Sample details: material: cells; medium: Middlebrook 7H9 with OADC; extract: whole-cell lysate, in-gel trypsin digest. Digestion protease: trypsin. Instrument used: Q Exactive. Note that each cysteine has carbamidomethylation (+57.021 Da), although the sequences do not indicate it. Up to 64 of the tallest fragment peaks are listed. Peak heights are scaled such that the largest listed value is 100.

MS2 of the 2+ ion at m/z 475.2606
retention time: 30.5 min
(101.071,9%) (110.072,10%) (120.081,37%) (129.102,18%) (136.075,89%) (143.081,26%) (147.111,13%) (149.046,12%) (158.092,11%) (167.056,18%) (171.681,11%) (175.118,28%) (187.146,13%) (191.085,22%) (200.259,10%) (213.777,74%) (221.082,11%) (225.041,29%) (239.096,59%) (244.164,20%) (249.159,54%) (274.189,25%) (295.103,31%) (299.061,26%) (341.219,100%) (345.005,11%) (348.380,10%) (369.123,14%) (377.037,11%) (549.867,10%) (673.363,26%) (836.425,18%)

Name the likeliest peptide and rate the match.
IYFGQPPK
Match probability: 99%

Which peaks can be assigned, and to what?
[(147.111, "y1"), (244.164, "y2"), (341.219, "y3"), (673.363, "y6"), (836.425, "y7"), (129.102, "y1-H2O"), (249.159, "a2"), (101.071, "imm Q"), (120.081, "imm F"), (136.075, "imm Y")]

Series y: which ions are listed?
y1, y2, y3, y6 and y7.

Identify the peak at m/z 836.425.
m/z 836.425, ion y7, the last 7 residues (YFGQPPK), charge 1+.